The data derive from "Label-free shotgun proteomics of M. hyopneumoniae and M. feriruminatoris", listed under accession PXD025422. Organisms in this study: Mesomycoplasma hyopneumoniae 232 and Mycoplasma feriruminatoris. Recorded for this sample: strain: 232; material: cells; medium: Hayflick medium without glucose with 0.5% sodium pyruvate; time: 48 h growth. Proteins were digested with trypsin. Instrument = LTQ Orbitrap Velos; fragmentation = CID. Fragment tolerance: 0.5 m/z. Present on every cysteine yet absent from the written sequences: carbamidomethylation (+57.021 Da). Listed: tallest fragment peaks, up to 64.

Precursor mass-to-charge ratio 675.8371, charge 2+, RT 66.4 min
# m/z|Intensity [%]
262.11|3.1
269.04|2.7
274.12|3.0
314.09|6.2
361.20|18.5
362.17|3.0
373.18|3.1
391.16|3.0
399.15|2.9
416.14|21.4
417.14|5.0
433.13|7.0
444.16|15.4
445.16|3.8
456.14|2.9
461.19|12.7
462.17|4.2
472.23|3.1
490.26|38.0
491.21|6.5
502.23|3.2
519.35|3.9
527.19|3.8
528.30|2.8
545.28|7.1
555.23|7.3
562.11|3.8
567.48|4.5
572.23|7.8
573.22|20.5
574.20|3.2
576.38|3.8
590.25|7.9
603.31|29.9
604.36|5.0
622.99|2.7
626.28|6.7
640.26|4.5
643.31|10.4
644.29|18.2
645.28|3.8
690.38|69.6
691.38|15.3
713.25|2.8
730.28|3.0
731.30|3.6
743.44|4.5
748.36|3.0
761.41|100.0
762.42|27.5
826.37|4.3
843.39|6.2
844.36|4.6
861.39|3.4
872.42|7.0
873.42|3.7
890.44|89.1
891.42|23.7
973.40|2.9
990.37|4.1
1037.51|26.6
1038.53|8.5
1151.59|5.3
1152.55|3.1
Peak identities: {"274.12": "y2 +VR", "361.20": "y3 +S", "490.26": "y4 +E", "603.31": "y5 +I", "690.38": "y6 +S", "761.41": "y7 +A", "890.44": "y8 +E", "1037.51": "y9 +F", "519.35": "y9^2", "1151.59": "y10 +N", "640.26": "y12^2 +GA", "314.09": "b4", "461.19": "b5 +F", "590.25": "b6 +E", "748.36": "b8 +AS", "861.39": "b9 +I", "990.37": "b10 +E", "472.23": "y4-H2O", "743.44": "y7-H2O", "872.42": "y8-H2O", "444.16": "b5-NH3", "572.23": "b6-H2O", "573.22": "b6-NH3", "643.31": "b7-H2O", "644.29": "b7-NH3", "730.28": "b8-H2O", "731.30": "b8-NH3", "843.39": "b9-H2O", "973.40": "b10-NH3", "433.13": "a5", "362.17": "y3 13C", "445.16": "b5-NH3 13C", "462.17": "b5 13C", "491.21": "y4 13C", "574.20": "b6-NH3 13C", "604.36": "y5 13C", "645.28": "b7-NH3 13C", "691.38": "y6 13C", "762.42": "y7 13C", "891.42": "y8 13C", "1038.53": "y9 13C", "1152.55": "y10 13C"}
Proposed sequence: AGANFEASIESVR, 99%
Mods: none | Elemental formula: C57H91N17O21 | Error: +1.6 ppm | Bond coverage: 10 of 12 | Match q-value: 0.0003 | Residues the ladder does not order: G2-A3, V12-R13